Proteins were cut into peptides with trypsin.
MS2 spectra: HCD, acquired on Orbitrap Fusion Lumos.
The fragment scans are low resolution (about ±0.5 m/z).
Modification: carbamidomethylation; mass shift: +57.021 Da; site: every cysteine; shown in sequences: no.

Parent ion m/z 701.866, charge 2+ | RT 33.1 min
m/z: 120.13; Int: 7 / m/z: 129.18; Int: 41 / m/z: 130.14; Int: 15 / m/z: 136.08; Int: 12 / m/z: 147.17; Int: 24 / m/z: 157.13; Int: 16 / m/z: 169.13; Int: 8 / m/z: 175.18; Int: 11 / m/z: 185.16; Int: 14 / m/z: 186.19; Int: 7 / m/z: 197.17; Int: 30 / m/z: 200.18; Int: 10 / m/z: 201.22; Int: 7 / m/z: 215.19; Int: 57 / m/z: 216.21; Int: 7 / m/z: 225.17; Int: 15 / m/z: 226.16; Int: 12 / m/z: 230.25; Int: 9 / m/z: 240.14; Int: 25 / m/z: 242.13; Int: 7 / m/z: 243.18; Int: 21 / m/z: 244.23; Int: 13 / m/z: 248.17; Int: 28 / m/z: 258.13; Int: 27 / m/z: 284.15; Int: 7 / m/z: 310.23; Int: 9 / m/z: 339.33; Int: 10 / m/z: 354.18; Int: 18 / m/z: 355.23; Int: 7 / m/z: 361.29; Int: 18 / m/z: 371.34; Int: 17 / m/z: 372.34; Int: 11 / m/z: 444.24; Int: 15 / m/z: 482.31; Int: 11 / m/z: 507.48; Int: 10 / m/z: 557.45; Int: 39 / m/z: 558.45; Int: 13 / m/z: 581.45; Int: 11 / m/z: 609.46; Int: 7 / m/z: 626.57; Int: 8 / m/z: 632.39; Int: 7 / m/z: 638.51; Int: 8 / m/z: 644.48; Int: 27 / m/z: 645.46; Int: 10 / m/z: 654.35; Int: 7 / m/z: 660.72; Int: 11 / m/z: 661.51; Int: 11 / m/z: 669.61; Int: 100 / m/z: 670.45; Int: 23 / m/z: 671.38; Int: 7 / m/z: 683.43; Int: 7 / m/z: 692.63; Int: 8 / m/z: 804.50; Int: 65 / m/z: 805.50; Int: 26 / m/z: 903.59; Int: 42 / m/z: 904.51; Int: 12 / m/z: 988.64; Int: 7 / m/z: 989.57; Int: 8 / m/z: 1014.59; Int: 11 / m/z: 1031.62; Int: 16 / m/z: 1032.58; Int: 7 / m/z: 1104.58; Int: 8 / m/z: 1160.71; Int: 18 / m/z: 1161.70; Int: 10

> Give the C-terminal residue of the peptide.
The residue is lysine (K).

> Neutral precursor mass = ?
(m/z − 1.00728) × 2 = 1401.717 Da.

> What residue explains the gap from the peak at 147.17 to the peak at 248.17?
The separation is 101.00, consistent with threonine (T) at residue mass 101.05.

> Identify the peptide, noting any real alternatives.
EIEQVCSPVITK (99%)

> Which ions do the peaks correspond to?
{"y1": 147.17, "y2": 248.17, "y3": 361.29, "y5": 557.45, "y6": 644.48, "y7": 804.50, "y8": 903.59, "y9": 1031.62, "y10": 1160.71, "b2": 243.18, "y1-H2O": 129.18, "y2-H2O": 230.25, "y6-H2O": 626.57, "b2-H2O": 225.17, "b3-H2O": 354.18, "b4-H2O": 482.31, "b5-H2O": 581.45, "a2": 215.19, "y9-NH3 or a9": 1014.59, "y5 isotope": 558.45, "y6 isotope": 645.46, "y7 isotope": 805.50, "y8 isotope": 904.51, "y9 isotope": 1032.58, "y10 isotope": 1161.70}

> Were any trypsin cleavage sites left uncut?
No, none.

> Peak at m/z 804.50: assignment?
m/z 804.50 corresponds to y7, i.e. the last 7 residues (CSPVITK), charge 1+.

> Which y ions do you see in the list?
y1, y2, y3, y5, y6, y7, y8, y9 and y10.

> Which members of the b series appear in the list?
b2.